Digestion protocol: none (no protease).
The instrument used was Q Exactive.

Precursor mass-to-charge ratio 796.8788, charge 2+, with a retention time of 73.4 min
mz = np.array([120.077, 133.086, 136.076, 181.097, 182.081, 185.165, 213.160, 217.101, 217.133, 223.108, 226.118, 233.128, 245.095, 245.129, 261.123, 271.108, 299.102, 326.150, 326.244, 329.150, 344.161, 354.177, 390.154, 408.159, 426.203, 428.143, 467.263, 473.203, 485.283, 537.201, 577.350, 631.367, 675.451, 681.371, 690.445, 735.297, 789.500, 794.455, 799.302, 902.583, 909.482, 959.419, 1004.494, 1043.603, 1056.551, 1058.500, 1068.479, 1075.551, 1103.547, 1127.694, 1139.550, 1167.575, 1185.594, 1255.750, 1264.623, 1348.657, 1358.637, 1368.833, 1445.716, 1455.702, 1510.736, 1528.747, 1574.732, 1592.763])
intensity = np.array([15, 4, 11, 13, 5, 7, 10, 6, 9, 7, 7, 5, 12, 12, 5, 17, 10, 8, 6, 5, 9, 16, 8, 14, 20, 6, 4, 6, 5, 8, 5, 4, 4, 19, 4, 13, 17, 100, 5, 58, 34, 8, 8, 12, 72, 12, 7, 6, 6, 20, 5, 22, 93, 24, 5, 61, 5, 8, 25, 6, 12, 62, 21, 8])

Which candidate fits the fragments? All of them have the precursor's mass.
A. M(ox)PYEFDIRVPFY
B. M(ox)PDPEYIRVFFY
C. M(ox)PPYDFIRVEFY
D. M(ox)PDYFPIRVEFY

Best fit: A
b and y ions that find a matching peak: 15 for A, 6 for B, 6 for C and 6 for D.

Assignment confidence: almost certain
Annotated peaks: 182.081 [y1]; 329.150 [y2]; 426.203 [y3]; 681.371 [y5]; 794.455 [y6]; 909.482 [y7]; 1056.551 [y8]; 1185.594 [y9]; 1348.657 [y10]; 1445.716 [y11]; 245.095 [b2]; 408.159 [b3]; 537.201 [b4]; 799.302 [b6]; 1068.479 [b8]; 1167.575 [y9-H2O]; 181.097 [b2-CH4SO]; 344.161 [b3-CH4SO]; 473.203 [b4-CH4SO]; 735.297 [b6-CH4SO]; 1103.547 [b9-CH4SO]; 217.101 [a2]; 217.133 [internal-PF-CO]; 233.128 [internal-PY-CO]; 245.129 [internal-PF]; 261.123 [internal-PY]; 136.076 [immonium Y]